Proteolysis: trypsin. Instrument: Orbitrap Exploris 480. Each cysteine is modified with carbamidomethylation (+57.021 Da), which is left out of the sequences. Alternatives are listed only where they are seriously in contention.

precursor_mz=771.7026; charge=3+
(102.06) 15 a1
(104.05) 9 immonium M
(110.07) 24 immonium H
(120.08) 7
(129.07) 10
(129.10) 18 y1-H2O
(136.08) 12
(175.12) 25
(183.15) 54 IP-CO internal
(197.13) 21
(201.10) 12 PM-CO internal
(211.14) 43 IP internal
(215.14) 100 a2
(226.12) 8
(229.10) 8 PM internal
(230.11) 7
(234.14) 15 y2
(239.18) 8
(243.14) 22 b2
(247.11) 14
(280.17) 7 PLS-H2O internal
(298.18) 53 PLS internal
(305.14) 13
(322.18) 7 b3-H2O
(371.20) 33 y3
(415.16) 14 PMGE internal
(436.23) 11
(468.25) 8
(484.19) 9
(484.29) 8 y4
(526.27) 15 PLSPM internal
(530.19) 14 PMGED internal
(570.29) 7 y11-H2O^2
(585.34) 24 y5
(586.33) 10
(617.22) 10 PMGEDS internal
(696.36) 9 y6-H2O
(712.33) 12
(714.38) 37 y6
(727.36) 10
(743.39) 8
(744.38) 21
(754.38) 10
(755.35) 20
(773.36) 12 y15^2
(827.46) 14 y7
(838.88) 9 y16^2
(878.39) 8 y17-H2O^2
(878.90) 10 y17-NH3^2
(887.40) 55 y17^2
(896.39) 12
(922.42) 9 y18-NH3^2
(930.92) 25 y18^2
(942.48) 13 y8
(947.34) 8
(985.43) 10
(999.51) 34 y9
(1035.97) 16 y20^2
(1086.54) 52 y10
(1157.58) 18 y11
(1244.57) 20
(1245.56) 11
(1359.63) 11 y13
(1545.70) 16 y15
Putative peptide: EIPLSPMGEDSASGDIETLHSK 0.99
Modifications: none; Formula: C97H157N25O38S; Error: +0.8 ppm; Share of listed intensity explained: 74%; Backbone bonds with an ion: 16 of 21; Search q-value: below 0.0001; Measured neutral mass: 2312.086 Da